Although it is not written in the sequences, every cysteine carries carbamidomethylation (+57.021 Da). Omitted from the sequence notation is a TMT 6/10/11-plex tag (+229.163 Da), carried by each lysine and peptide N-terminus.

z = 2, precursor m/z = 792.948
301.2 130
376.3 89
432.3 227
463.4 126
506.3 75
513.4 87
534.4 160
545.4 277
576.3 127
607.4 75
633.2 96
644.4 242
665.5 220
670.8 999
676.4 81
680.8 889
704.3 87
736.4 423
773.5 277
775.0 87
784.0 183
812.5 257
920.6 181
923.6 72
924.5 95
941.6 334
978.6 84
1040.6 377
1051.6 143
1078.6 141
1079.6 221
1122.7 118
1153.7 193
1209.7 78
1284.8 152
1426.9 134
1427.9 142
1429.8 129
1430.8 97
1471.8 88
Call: AMIVEFMASK, confident, 99%
Modifications: only the fixed ones
Formula: C66[13C]8H123N13[15N]2O18S2
Calculated mass: 1583.8821 Da
Intensity explained: 49%
Cleavages seen: 9 of 9
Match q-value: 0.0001
From protein: DNA-binding protein SMUBP-2 (IGHMBP2, P38935)
Residues: 731-740
Precursor neutral mass: 1583.881 Da
Order not fixed by the main ion series: none
Assignments:
301.2 130 b1+
376.3 89 y1+
432.3 227 b2+
463.4 126 y2+
506.3 75 ?
513.4 87 ?
534.4 160 y3+
545.4 277 b3+
576.3 127 ?
607.4 75 ?
633.2 96 ?
644.4 242 b4+
665.5 220 y4+
670.8 999 ?
676.4 81 ?
680.8 889 ?
704.3 87 ?
736.4 423 ?
773.5 277 b5+
775.0 87 ?
784.0 183 p-H2O++
812.5 257 y5+
920.6 181 b6+
923.6 72 y6-H2O+
924.5 95 y6-NH3+
941.6 334 y6+
978.6 84 ?
1040.6 377 y7+
1051.6 143 b7+
1078.6 141 ?
1079.6 221 ?
1122.7 118 b8+
1153.7 193 y8+
1209.7 78 b9+
1284.8 152 y9+
1426.9 134 ?
1427.9 142 ?
1429.8 129 ?
1430.8 97 ?
1471.8 88 ?

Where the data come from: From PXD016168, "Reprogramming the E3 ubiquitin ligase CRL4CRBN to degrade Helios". Sample: Homo sapiens. Sample details: run type: fraction series; strain: Jurkat; material: cells; health: T-cell acute lymphoblastic leukemia cell line; time: 4 hours; tmt channels: vehicle (DMSO) x3, ALV1 1 µM, ALV2 1 µM; fraction: 11. The proteins were cleaved with trypsin. Acquisition: CID on Orbitrap Fusion Lumos. Low-resolution MS/MS; allow 0.5 m/z on fragment masses.